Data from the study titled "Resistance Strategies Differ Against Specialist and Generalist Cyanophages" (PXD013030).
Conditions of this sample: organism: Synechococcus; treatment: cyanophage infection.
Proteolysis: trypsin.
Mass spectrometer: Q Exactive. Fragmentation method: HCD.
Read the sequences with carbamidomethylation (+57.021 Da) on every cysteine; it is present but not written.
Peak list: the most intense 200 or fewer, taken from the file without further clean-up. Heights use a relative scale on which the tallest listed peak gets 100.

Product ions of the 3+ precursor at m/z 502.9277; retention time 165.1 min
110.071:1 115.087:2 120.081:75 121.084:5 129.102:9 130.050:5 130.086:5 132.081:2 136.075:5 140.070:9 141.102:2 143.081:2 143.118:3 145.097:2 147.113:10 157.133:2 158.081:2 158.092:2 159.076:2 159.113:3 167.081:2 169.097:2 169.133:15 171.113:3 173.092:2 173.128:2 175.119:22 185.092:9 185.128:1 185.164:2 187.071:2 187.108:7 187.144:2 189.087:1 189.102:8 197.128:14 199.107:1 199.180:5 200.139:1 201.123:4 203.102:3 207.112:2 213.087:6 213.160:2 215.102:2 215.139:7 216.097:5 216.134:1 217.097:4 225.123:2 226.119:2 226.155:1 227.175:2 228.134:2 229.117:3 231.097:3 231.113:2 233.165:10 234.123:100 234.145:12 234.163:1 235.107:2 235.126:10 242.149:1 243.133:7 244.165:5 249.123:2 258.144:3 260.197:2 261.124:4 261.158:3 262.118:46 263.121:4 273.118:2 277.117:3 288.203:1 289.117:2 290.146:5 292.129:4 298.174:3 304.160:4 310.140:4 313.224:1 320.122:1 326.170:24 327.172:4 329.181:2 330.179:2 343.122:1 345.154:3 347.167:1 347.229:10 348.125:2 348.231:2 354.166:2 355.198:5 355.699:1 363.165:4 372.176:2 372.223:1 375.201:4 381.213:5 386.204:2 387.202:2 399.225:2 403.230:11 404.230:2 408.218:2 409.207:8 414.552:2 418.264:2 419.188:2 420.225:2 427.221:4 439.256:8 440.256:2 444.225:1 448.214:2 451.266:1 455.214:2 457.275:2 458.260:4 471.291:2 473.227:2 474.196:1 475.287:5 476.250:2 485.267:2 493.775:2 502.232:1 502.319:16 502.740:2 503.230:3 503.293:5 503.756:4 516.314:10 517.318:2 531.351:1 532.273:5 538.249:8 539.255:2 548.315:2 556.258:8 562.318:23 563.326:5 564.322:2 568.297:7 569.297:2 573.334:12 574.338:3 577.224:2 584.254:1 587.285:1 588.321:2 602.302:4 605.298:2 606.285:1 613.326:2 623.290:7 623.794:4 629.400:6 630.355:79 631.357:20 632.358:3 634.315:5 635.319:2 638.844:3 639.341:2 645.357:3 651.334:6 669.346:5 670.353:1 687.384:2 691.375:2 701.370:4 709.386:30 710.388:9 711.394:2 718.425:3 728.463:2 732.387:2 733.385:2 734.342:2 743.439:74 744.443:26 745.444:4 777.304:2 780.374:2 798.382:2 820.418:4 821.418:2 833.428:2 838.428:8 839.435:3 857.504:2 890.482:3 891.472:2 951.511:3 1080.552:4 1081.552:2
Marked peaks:
imm F	120.081
y6+	709.386
internal PVE	326.170
y5+	562.318
y2+	234.145
y3+	347.229
y1+	147.113
y6+ iso1	710.388
y1-H2O+	129.102
internal PVEL	439.256
b4-H2O+	409.207
y7+	838.428
b5-H2O+	538.249
b5+	556.258
internal PVELE	568.297
b2-H2O+	213.087
b6-H2O+	651.334
y1-NH3+	130.086
y6++	355.198
imm F iso1	121.084
y9-NH3++	532.273
y4+	475.287
b6+	669.346
y5+ iso1	563.326
y4-NH3+	458.260
y9+	1080.552
b3-H2O+	310.140
internal FSQ	363.165
y7-H2O+	820.418
internal PVE iso1	327.172
b4+	427.221
a2+	203.102
y11++	638.844
internal TPV	298.174
internal FSQ-H2O	345.154
y8+	951.511
y7+ iso1	839.435
b2+	231.097
internal PVELE iso1	569.297
y4-H2O+	457.275
y3+ iso1	348.231
y7-H2O+ iso1	821.418
b7-H2O+	780.374
internal SQI	329.181
b5-H2O+ iso1	539.255
y6+ iso2	711.394
y11++ iso1	639.341
internal FSQI	476.250
internal ELE	372.176
b7+	798.382
a4+	399.225
internal PVEL iso1	440.256
y9+ iso1	1081.552
y6-H2O+	691.375
internal ELE-H2O	354.166
y6++ iso1	355.699
b6+ iso1	670.353
y2-H2O+	216.134
First choice: ETPVELEFSQISK 0.99
PTMs: none; Chemical formula: C67H107N15O24; Calculated mass: 1505.7613 Da; Precursor mass error: -0.0 ppm; Bonds covered: 10 of 12; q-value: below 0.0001; Measured neutral mass: 1505.761 Da; Order not shown by the fragments: E1-T2, P3-V4